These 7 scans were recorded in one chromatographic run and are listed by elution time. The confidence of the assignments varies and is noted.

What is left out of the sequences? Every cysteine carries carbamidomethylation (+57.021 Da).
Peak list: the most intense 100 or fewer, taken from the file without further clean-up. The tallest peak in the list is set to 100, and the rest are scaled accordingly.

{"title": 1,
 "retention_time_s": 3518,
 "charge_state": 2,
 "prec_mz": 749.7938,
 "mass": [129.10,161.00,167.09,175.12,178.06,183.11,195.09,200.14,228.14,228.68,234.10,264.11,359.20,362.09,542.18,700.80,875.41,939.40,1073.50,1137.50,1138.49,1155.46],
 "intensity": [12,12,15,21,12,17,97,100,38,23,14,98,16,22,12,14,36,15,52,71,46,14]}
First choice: GHS(ph)PTPGQYM(ox)GDR (90%)
Modified residues: phosphorylation on S3 and oxidation on M10 | Intensity explained: 53% | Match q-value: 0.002 | Neutral mass: 1497.573 Da
Annotated peaks: 264.11 -> b(3)-H3PO4 | 195.09 -> b(2) | 1137.50 -> y(10) | 875.41 -> y(8)-CH4SO | 362.09 -> b(3) | 175.12 -> y(1) | 167.09 -> a(2) | 939.40 -> y(8) | 700.80 -> precursor-H3PO4++ | 542.18 -> b(5)-H2O

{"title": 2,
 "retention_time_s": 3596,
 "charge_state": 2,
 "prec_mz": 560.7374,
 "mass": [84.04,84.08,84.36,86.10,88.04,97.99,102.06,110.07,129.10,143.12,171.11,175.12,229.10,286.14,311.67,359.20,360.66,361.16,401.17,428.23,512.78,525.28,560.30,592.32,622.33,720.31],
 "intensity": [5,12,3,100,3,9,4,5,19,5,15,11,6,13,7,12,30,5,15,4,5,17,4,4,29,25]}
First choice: IGDDPPS(ph)PSR (98%)
Modified residues: phosphorylation on S7 | Intensity explained: 80% | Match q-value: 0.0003 | Neutral mass: 1119.460 Da
Annotated peaks: 86.10 -> imm. L/I | 360.66 -> y(6)++ | 622.33 -> y(6)-H3PO4 | 720.31 -> y(6) | 525.28 -> y(5)-H3PO4 | 171.11 -> b(2) | 401.17 -> b(4) | 286.14 -> b(3) | 359.20 -> y(3) | 175.12 -> y(1) | 311.67 -> y(6)-H3PO4++ | 361.16 -> y(6)++ isotope | 143.12 -> a(2) | 428.23 -> y(4)-H3PO4 | 88.04 -> imm. D

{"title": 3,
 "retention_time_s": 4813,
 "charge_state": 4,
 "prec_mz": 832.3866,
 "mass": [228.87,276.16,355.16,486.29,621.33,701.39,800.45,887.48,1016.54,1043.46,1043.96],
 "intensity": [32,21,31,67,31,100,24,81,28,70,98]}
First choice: FEES(ph)PVPSEKHHDQSSALPQESVSQPIEK (55%) or FEESPVPSEKHHDQSS(ph)ALPQESVSQPIEK (10%) or FEESPVPS(ph)EKHHDQSSALPQESVSQPIEK (10%) or FEESPVPSEKHHDQS(ph)SALPQESVSQPIEK (10%)
Neutral mass: 3325.517 Da
Annotated peaks (top candidate): 701.39 -> y(6) | 1043.96 -> b(18)++ isotope | 887.48 -> y(8) | 1043.46 -> b(18)++ | 486.29 -> y(4) | 621.33 -> y(11)++ | 355.16 -> int PQE | 1016.54 -> y(9) | 800.45 -> y(7) | 276.16 -> y(2)

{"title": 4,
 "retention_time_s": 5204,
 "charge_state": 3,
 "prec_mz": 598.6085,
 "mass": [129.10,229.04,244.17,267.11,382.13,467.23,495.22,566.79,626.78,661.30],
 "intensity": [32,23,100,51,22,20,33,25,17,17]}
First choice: HEDIPS(ph)PHLEDVTPK (85%)
Modified residues: phosphorylation on S6 | Intensity explained: 86% | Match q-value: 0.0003 | Neutral mass: 1792.804 Da
Annotated peaks: 244.17 -> y(2) | 267.11 -> b(2) | 495.22 -> b(4) | 129.10 -> y(1)-H2O | 382.13 -> b(3) | 467.23 -> a(4) | 626.78 -> b(11)-H3PO4++ | 661.30 -> b(6)-H3PO4

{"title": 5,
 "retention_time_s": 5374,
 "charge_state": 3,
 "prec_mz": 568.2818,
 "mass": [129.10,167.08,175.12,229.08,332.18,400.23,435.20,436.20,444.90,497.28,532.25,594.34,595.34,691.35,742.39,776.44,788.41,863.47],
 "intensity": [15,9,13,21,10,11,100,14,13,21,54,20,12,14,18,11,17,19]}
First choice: RYDPPISIS(ph)PPPQR (99%)
Modified residues: phosphorylation on S9 | Intensity explained: 77% | Neutral mass: 1701.824 Da
Annotated peaks: 435.20 -> b(3) | 532.25 -> b(4) | 497.28 -> y(4) | 594.34 -> y(5) | 863.47 -> y(8)-H3PO4 | 742.39 -> b(6) | 436.20 -> b(3) isotope | 175.12 -> y(1) | 595.34 -> y(5) isotope | 400.23 -> y(3) | 776.44 -> y(7)-H3PO4 | 332.18 -> y(6)-H3PO4++

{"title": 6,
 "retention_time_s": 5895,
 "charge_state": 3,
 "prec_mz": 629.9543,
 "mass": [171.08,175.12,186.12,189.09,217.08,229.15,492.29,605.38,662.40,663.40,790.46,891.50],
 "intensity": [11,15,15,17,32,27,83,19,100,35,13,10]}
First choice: TDGKSS(ph)PEDTQGLGFLR (65%) or TDGKS(ph)SPEDTQGLGFLR (15%)
Neutral mass: 1886.841 Da
Annotated peaks (top candidate): 662.40 -> y(6) | 492.29 -> y(4) | 663.40 -> y(6) isotope | 217.08 -> b(2) | 605.38 -> y(5) | 189.09 -> a(2) | 175.12 -> y(1) | 186.12 -> int GK | 790.46 -> y(7) | 891.50 -> y(8)

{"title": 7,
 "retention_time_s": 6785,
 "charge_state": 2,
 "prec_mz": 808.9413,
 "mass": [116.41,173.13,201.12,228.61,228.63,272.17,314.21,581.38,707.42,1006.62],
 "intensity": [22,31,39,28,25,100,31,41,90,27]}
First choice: TVLAQSLVGS(ph)PVLPR (90%)
Modified residues: phosphorylation on S10 | Intensity explained: 83% | Neutral mass: 1615.868 Da
Annotated peaks: 272.17 -> y(2) | 707.42 -> y(7)-H3PO4 | 581.38 -> y(5) | 201.12 -> b(2) | 314.21 -> b(3) | 173.13 -> a(2) | 1006.62 -> y(10)-H3PO4

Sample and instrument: The analysed material came from Caenorhabditis elegans. Sample details: material: whole animals, neuronal proteins labelled by TurboID; genotype: pan-neuronal pkc-1(A160E) gain of function; pan-neuronal TurboID; time: young adult; extract: streptavidin-enriched proteins, phosphopeptides. Cleaved with trypsin. Fragment spectra were generated by HCD and measured on Q Exactive HF.